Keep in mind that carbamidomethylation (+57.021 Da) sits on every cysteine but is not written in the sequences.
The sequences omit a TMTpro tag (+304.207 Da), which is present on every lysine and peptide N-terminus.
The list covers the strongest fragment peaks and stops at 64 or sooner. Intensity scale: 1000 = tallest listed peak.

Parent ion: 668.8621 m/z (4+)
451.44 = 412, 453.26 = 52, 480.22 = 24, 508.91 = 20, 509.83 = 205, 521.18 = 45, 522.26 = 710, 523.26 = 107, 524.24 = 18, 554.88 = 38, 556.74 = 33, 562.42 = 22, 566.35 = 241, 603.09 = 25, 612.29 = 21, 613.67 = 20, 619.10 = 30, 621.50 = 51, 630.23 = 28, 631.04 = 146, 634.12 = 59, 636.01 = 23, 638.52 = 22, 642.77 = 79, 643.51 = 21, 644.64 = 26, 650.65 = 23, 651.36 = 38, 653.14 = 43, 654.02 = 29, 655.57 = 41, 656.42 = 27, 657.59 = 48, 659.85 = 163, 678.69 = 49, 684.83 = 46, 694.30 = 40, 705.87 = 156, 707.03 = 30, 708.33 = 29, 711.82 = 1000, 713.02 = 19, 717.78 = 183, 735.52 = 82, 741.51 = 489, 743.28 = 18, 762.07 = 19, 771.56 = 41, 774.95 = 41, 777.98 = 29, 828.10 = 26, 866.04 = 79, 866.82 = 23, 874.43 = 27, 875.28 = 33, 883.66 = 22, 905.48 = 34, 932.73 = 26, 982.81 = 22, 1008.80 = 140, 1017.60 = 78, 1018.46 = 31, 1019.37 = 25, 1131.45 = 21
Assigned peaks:
* 522.26 = y2+
* 451.44 = y1+
* 566.35 = b7++
* 509.83 = b6++
* 631.04 = b8++
* 523.26 = y2+ isotope
* 621.50 = y3+
* 771.56 = y11++
* 905.48 = b5+
* 828.10 = y12++
Proposed peptide: ELETQLLEQCTVDTSVAK 99%
Mods: only the fixed ones | Chemical formula: C102[13C]14H196N24[15N]4O40S | Calculated mass: 2671.4235 Da | Bonds covered: 7 of 17 | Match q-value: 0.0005 | From protein: Actin-related protein 10 (ACTR10, Q9NZ32) | Residues the ladder does not order: E1-Q5, Q9-S15

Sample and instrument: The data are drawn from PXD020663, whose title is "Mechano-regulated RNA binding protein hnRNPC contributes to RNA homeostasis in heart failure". The biological source of the sample is Homo sapiens. Enzyme: trypsin. Mass spectrometer Orbitrap Fusion Lumos, fragmentation CID. Fragment m/z values are accurate only to about 0.5.